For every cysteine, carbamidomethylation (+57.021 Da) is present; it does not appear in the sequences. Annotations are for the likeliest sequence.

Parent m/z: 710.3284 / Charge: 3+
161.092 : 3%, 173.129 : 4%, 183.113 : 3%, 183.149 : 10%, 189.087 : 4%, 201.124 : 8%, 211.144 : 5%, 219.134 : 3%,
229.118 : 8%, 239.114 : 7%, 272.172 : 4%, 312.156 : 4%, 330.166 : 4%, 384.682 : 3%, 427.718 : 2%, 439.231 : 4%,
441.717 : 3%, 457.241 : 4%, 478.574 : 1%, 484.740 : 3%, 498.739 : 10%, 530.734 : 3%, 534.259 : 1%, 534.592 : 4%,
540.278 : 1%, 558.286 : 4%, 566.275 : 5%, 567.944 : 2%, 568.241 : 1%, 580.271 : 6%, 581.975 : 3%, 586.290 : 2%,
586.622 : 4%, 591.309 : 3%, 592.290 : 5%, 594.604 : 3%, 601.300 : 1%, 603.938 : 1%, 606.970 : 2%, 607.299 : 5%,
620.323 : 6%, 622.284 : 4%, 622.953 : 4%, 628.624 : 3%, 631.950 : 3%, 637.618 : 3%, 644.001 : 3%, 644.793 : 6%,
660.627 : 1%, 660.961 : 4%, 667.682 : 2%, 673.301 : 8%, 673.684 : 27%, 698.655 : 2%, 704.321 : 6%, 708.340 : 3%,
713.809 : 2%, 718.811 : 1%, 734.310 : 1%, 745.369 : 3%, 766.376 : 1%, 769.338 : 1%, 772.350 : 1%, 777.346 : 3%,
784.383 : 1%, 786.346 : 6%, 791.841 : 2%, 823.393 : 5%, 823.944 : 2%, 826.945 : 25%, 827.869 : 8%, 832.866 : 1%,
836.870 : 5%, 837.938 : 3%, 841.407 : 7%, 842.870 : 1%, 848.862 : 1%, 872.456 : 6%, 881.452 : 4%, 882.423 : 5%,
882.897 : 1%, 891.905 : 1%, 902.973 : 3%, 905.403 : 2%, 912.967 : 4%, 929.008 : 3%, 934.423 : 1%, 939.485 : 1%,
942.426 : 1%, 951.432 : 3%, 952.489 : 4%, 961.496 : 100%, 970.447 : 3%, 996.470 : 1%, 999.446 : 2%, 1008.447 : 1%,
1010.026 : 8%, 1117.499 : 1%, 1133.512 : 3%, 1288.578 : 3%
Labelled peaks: 219.13 -> y2 +SL | 457.24 -> y4 +HT | 558.29 -> y5 +T | 784.38 -> y7 +PE | 841.41 -> y8 +G | 970.45 -> y9 +E | 1133.51 -> y10 +Y | 1008.45 -> y17++ | 229.12 -> b2 +LD | 330.17 -> b3 +T | 745.37 -> b6 +VCR | 882.42 -> b7 +H | 441.72 -> b7++ | 996.47 -> b8 +N | 498.74 -> b8++ | 580.27 -> b9++ +Y | 1288.58 -> b10 +E | 644.79 -> b10++ | 673.30 -> b11++ +G | 786.35 -> b13++ +PE | 836.87 -> b14++ +T | 905.40 -> b15++ +H | 999.45 -> b17++ +TS | 439.23 -> y4-H2O | 540.28 -> y5-H2O | 766.38 -> y7-H2O | 823.39 -> y8-H2O | 891.91 -> y15-NH3++ | 942.43 -> y16-NH3++ | 312.16 -> b3-H2O | 777.35 -> b13-H2O++ | 827.87 -> b14-H2O++ | 201.12 -> a2 | 704.32 -> prec-H2O+++ | 568.24 -> int. CRHN
Candidates, best first:
1) LDTVCRHNYEGPETHTSL (very high, 99%)
Modifications: only the fixed ones | Formula: C89H137N27O32S | Calculated mass: 2127.9644 Da | Matched intensity: 30% | Bonds covered: 14 of 17 | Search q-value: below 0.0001

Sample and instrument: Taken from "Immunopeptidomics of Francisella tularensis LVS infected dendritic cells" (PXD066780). The study identifies MHC class II peptides from Francisella tularensis presented by mouse bone marrow-derived dendritic cells infected with the LVS strain or its dsbA deletion mutant, with lipopolysaccharide-stimulated uninfected cells as controls. It also compares the proteomes of in vitro cultured LVS and LVS dsbA mutant bacteria by label-free quantitation. The peptides under study were measured in the absence of a protease digestion step. Instrument | Q Exactive.